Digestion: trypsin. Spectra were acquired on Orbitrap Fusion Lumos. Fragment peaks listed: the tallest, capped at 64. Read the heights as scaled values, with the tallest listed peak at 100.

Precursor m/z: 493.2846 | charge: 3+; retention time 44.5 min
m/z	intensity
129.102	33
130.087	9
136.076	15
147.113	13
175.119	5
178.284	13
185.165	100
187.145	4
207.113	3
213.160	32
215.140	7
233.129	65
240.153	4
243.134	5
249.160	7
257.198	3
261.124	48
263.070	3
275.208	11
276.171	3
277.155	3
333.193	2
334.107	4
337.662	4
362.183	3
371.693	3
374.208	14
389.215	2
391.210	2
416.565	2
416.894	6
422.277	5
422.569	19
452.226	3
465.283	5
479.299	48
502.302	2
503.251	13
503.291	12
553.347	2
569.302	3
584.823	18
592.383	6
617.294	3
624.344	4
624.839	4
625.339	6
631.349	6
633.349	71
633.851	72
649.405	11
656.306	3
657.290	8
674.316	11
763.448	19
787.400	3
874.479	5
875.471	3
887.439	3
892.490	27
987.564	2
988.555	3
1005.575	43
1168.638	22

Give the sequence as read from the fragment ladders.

The neutral mass is 1476.832 Da for the 3+ precursor at m/z 493.2846.

y series | from C-terminus | start H2O + H+ (19.018):
y1 147.113: +128.095 = K
y2 275.208: +128.095 = K
y3 422.277: +147.069 = F
y4 479.299: +57.022 = G
y5 592.383: +113.084 = L/I
y6 649.405: +57.022 = G
y7 763.448: +114.043 = N
y8 892.490: +129.042 = E
y9 1005.575: +113.085 = L/I
y10 1168.638: +163.063 = Y
Spacing between the final y ion and MH+: 309.20 = a stretch of undetermined residues

From these steps alone: [309.20 Da]YLENGLGFKK. Any L could be I.

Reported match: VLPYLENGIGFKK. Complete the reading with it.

VLP weighs 309.205, for the gap of 309.20.
Peptide mass: 1476.834 Da (calculated).

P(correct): 99%
Fragment ions: 129.102 (y1-H2O), 130.087 (y1-NH3), 136.076 (immonium Y), 147.113 (y1), 185.165 (a2), 213.160 (b2), 215.140 (internal LE-CO), 233.129 (internal PY-CO), 240.153 (y4++), 243.134 (internal LE), 249.160 (internal YL-CO), 257.198 (y2-H2O), 261.124 (internal PY), 275.208 (y2), 276.171 (internal FK), 277.155 (internal YL), 333.193 (internal GFK), 374.208 (internal LPY), 422.277 (y3), 422.569 (y11+++), 479.299 (y4), 503.251 (internal PYLE), 503.291 (y9++), 584.823 (y10++), 592.383 (y5), 617.294 (internal PYLEN), 624.344 (y11-H2O++), 624.839 (y11-NH3++), 625.339 (y11-NH3++ 13C), 633.349 (y11++), 633.851 (y11++ 13C), 649.405 (y6), 674.316 (internal PYLENG), 763.448 (y7), 874.479 (y8-H2O), 875.471 (y8-NH3), 892.490 (y8), 987.564 (y9-H2O), 988.555 (y9-NH3), 1005.575 (y9), 1168.638 (y10)